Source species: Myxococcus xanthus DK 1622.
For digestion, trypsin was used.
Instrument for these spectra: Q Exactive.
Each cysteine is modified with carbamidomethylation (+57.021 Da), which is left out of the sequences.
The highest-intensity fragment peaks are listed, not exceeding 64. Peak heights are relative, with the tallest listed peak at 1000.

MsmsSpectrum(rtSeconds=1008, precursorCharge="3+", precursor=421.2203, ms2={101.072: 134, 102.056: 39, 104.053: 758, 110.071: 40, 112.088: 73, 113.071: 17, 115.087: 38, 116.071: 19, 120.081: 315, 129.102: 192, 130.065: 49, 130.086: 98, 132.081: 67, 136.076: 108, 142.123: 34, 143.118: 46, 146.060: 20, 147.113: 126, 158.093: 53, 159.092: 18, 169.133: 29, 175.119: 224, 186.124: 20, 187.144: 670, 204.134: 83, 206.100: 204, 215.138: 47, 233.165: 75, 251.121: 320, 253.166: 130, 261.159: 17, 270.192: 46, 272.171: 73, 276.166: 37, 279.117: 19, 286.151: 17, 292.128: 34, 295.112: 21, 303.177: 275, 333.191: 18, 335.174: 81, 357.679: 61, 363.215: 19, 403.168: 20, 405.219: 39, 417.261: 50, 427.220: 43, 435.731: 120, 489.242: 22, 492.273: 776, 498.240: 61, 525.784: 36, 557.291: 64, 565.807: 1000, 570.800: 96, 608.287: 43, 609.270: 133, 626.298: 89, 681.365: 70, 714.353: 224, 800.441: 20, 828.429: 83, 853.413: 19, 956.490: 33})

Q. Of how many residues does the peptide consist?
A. Length: 10 residues.

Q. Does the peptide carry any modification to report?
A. The answer is no.

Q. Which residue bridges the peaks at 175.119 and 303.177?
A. They sit 128.058 apart, and that matches glutamine (Q) (residue mass 128.059).

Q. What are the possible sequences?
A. MFLRPQGEQR - firm

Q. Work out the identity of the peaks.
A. 101.072 = imm(Q), 102.056 = imm(E), 104.053 = imm(M), 112.088 = imm(R-NH3), 120.081 = imm(F), 158.093 = y1-NH3, 175.119 = y1, 233.165 = internal-FL-CO, 251.121 = a2, 261.159 = internal-FL, 270.192 = internal-LR, 279.117 = b2, 286.151 = y2-NH3, 303.177 = y2, 357.679 = y6^2, 417.261 = internal-FLR, 427.220 = y7-NH3^2, 435.731 = y7^2, 489.242 = y4, 492.273 = y8^2, 557.291 = y9-NH3^2, 565.807 = y9^2, 714.353 = y6

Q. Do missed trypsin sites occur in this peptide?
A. No site was missed.